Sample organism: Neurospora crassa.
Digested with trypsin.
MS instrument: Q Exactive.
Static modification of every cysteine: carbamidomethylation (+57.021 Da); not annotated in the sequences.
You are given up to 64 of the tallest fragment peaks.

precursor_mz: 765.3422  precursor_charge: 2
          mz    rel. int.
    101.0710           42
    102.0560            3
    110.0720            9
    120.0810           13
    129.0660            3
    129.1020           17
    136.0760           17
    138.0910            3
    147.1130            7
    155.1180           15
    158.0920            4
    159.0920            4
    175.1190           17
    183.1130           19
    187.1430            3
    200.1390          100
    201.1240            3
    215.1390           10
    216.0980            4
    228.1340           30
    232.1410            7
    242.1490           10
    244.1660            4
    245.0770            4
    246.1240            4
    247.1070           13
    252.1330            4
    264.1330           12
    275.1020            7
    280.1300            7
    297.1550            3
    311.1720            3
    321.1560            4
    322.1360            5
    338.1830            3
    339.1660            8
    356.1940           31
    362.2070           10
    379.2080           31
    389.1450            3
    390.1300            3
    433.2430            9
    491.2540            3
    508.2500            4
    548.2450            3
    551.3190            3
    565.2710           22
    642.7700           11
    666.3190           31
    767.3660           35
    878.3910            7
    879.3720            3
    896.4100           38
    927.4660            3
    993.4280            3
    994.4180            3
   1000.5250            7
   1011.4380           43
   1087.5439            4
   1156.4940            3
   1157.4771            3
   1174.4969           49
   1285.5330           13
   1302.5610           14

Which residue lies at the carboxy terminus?
Residue: arginine (R).

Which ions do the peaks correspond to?
175.1190	y1
232.1410	y2
379.2080	y3
508.2500	y4
565.2710	y5
666.3190	y6
767.3660	y7
896.4100	y8
1011.4380	y9
1174.4969	y10
1302.5610	y11
228.1340	b2
356.1940	b3
158.0920	y1-17
548.2450	y5-17
878.3910	y8-18
993.4280	y9-18
994.4180	y9-17
1156.4940	y10-18
1157.4771	y10-17
1285.5330	y11-17
642.7700	y11-18^2
338.1830	b3-18
339.1660	b3-17
200.1390	a2
242.1490	int. LQ
245.0770	int. DE
101.0710	immonium Q
102.0560	immonium E
120.0810	immonium F
136.0760	immonium Y

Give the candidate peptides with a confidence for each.
#1 NLQYDETTGEFGR, near certain